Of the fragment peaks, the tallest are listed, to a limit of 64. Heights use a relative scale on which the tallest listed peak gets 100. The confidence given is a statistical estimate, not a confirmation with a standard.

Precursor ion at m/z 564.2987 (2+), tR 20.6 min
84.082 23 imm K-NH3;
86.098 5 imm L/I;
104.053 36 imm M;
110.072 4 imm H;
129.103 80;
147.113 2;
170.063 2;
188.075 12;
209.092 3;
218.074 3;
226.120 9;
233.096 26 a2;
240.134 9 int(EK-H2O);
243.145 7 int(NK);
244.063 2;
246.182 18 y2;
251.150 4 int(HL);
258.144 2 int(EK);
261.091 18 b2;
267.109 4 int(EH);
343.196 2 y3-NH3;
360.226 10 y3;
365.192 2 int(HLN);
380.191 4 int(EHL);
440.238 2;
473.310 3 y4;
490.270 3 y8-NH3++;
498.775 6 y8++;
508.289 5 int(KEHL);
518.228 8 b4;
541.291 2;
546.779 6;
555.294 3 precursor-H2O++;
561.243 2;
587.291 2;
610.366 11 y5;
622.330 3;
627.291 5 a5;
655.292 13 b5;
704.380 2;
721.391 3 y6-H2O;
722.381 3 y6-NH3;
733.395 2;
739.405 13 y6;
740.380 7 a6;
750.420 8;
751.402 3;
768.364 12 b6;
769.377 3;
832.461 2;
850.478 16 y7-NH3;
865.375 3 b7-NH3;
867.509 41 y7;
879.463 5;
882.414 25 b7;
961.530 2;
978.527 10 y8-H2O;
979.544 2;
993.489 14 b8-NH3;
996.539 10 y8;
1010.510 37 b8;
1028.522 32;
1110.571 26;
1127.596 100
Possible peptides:
- MEKEHLNKV [confident]
Elemental formula: C48H82N14O15S
Intensity explained: 58%
Protein: Kinesin-1 heavy chain (KIF5B, P33176)
Protein positions: 683-691
Residues whose order the peaks leave open: none

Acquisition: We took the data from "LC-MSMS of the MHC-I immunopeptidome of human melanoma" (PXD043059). Species: Homo sapiens. Experimental condition: extract: MHC class I immunoprecipitated peptides. The spectra come from peptides that were not subjected to protease digestion. Acquired on orbitrap.